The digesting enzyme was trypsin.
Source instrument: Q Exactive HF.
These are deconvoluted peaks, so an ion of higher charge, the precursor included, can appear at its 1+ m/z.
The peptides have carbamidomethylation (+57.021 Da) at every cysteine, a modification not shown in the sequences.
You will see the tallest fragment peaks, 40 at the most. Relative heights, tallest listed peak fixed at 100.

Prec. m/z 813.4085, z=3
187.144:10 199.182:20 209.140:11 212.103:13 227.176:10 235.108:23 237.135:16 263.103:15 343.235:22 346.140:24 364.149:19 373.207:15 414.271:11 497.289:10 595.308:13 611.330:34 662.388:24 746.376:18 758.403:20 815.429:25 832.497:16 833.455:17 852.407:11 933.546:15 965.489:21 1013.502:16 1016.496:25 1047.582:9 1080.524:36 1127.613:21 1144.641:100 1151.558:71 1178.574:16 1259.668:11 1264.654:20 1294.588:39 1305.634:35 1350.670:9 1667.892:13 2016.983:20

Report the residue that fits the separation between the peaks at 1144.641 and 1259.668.
The gap comes to 115.027. The residue that fits is aspartate (D), residue mass 115.027.

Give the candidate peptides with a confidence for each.
HVFLNFGSNYDPNTGIFTAPVK
Assignment confidence: 0.99

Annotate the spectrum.
209.140 [a2], 212.103 [int. PN], 237.135 [b2], 343.235 [y3], 414.271 [y4], 497.289 [b4], 611.330 [b5], 662.388 [y6], 758.403 [b6], 815.429 [b7], 832.497 [y8], 933.546 [y9], 1016.496 [b9], 1047.582 [y10], 1127.613 [y11-NH3], 1144.641 [y11], 1259.668 [y12], 1294.588 [b11]

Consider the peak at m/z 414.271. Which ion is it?
m/z 414.271 is labelled y4, which refers to the last 4 residues (APVK), charge 1+.

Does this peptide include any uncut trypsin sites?
No, none.

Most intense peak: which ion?
Identity of m/z 1144.641: y11 - the last 11 residues (PNTGIFTAPVK), charge 1+.